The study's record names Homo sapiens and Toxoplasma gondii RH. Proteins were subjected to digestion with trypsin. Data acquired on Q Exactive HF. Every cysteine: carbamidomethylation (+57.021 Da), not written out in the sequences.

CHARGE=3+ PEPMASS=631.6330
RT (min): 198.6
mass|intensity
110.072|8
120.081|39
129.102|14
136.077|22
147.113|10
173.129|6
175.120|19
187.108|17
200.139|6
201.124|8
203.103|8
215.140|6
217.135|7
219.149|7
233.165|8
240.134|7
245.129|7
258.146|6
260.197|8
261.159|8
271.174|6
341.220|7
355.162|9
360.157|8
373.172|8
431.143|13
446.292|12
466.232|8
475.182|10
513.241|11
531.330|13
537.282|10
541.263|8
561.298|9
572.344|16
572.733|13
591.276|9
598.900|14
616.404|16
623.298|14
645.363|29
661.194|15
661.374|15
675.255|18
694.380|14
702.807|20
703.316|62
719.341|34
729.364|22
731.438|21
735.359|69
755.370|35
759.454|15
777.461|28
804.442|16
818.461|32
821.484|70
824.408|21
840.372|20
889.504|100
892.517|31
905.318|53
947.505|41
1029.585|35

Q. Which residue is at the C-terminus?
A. Lysine [K].

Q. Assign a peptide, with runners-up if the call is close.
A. DDAEDDPFVASDVASVLK (confident, 99%)

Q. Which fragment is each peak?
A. imm. F (120.081) | y1-18 (129.102) | y1 (147.113) | y4-17(2+) (215.140) | int VAS-18 (240.134) | int VAS (258.146) | y2 (260.197) | int DPF (360.157) | int VASD (373.172) | b4 (431.143) | y4 (446.292) | int DDPF (475.182) | y6 (616.404) | b6 (661.194) | y7 (731.438) | y8 (818.461) | y9 (889.504) | b8 (905.318)

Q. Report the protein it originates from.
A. Peroxiredoxin family protein/glutaredoxin,putative (BN1205_033835, A0A125YPC3, Toxoplasma gondii), residues 264 to 281.